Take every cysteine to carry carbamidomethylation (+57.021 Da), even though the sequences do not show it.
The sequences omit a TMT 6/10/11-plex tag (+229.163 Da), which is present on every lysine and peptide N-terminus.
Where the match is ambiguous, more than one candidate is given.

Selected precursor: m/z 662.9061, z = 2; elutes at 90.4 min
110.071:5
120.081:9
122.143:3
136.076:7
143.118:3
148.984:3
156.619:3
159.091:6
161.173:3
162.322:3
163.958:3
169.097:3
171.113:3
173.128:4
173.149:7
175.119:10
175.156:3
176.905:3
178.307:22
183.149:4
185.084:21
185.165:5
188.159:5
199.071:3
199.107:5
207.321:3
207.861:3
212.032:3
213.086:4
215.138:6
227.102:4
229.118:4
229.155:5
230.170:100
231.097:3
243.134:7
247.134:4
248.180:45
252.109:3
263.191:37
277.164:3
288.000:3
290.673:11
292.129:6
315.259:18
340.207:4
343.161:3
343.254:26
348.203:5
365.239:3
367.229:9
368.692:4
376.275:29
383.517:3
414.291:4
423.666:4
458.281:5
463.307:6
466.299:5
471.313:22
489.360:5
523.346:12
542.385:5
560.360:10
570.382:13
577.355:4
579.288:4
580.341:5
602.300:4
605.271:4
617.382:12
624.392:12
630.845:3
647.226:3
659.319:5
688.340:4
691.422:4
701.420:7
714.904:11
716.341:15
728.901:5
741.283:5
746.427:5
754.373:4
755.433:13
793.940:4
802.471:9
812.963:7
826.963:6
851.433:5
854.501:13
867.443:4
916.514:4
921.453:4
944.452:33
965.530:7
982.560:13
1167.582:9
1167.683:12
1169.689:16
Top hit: IQVMTFK
Est. probability: 0.99
Lower-ranked matches: nothing close
Modified residues: only the fixed ones | Molecular formula: C56[13C]8H107N11[15N]2O14S | Intensity explained: 35% | Cleavages seen: 6 of 6 | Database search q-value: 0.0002 | Protein match: Catalase (Cat, P24270) | Protein positions: 281-287 | Protein's organism: Mus musculus | Neutral mass: 1323.798 Da | Cleavage: one end was not made by the enzyme
Annotation: 120.08 imm(F), 230.17 tag ion, 315.26 a1, 343.25 b1, 376.28 y1, 471.31 b2, 523.35 y2, 542.39 a3, 570.38 b3, 624.39 y3, 701.42 b4, 755.43 y4, 802.47 b5, 854.50 y5, 965.53 y6-NH3, 982.56 y6

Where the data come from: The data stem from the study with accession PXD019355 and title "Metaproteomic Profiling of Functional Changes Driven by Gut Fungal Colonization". Species sampled: Mus musculus. Sample conditions: material: jejunal tissue. Digestion: trypsin. Run on Orbitrap Fusion Lumos, fragmented with HCD.